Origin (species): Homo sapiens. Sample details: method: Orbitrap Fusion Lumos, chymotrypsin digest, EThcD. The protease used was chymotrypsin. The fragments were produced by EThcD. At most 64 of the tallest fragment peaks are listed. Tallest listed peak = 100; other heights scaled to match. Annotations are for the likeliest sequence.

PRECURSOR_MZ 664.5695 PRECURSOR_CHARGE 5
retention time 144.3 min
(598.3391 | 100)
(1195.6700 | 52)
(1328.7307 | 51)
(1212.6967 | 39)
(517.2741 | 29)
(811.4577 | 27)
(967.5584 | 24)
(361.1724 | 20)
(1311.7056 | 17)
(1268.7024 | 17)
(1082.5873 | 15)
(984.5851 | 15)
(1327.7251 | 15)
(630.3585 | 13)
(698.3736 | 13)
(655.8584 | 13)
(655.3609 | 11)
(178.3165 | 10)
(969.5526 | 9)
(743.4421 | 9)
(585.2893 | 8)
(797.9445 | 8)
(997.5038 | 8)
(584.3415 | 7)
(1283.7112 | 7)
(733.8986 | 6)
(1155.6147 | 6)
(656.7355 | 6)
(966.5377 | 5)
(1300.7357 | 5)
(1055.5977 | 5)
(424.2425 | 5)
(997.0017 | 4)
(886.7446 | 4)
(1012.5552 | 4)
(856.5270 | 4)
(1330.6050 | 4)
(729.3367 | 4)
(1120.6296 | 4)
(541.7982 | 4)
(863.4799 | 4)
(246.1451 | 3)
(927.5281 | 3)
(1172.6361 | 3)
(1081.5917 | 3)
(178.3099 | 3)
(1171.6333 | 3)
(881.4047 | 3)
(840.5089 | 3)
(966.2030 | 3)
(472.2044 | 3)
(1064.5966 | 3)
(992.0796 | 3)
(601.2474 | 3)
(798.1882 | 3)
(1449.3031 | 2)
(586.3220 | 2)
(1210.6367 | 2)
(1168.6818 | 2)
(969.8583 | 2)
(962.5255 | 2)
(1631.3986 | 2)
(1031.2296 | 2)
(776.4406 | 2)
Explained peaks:
863.4799 → z17++
927.5281 → z18++ +K
1055.5977 → z20++ +QK
966.2030 → z27+++
424.2425 → c3 +[Acetyl]-AHR
1081.5917 → c9
1210.6367 → c10 +E
733.8986 → c12++ +QK
797.9445 → c13++ +K
962.5255 → c16++ +ELS
1031.2296 → c28+++
584.3415 → y6-NH3
966.5377 → z27+++ iso1
Candidates, best first:
* [Acetyl]-AHRFPALTQEQKKELSEIAQSIVANGKGIL - 0.60